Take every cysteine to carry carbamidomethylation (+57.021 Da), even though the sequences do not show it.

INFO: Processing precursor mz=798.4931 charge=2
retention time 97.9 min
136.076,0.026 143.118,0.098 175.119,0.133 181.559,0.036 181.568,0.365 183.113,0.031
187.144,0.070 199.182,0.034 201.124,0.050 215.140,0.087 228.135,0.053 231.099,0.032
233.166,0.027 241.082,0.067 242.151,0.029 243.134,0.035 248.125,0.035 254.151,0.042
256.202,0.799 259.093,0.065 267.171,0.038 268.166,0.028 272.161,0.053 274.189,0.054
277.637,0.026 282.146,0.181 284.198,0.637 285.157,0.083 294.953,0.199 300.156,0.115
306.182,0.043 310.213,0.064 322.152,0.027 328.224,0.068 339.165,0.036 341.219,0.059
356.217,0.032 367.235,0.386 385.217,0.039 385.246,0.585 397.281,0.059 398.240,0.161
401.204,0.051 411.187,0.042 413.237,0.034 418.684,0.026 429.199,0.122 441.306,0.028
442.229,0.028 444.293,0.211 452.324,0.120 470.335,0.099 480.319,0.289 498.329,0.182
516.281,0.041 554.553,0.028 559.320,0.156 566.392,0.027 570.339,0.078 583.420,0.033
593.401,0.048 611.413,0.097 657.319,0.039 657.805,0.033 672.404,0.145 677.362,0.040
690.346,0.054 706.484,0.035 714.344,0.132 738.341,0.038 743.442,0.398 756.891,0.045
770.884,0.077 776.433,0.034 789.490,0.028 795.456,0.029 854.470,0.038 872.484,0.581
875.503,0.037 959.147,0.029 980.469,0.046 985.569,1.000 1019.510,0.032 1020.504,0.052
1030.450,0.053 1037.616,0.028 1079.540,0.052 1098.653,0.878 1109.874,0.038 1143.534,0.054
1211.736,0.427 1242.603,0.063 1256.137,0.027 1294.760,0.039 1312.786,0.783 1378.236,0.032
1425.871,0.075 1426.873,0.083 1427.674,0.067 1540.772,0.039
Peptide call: K(ac)LTIILEALDK(ac)VR 90%
Mods: acetylation on K1 and acetylation on K11
Theoretical neutral mass: 1594.9658 Da
Precursor mass error: +3.7 ppm
Matched intensity: 71%
Backbone bonds with an ion: 12 of 12
Protein match: U3 small nucleolar RNA-associated protein 10 (UTP10, P42945)
Position in protein: 850-862
Stretches of unproven order: none
Marked peaks: {"y8": 985.57, "y9": 1098.65, "a2": 256.20, "y11": 1312.79, "b2": 284.20, "b3": 385.25, "y7": 872.48, "y10": 1211.74, "y6": 743.44, "b3-H2O": 367.24, "b4-H2O": 480.32, "y3": 444.29, "b4": 498.33, "y4": 559.32, "y5": 672.40, "y1": 175.12, "internal-EALD": 429.20, "internal-ALD": 300.16, "a4": 470.34, "a1": 143.12, "b5": 611.41, "internal-LT": 215.14, "y12 M+1": 1426.87, "y12": 1425.87, "internal-LT-CO": 187.14, "internal-LTI": 328.22, "internal-LTI-H2O": 310.21, "y2": 274.19, "b5-H2O": 593.40, "y7-H2O": 854.47, "b2-NH3": 267.17, "b6-H2O": 706.48, "internal-LE": 243.13, "a5": 583.42, "internal-ILE": 356.22, "internal-LTII": 441.31, "parent-H2O²⁺": 789.49}

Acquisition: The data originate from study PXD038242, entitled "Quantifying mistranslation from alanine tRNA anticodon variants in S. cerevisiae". This sample is of Saccharomyces cerevisiae origin. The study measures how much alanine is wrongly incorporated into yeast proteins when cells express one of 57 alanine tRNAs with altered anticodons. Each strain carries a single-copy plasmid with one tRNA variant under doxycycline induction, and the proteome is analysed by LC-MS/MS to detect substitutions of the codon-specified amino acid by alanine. Conditions of this sample: material: cells; medium: medium lacking leucine and uracil. Digest: trypsin. Fragmentation by HCD; spectra measured on Orbitrap Eclipse.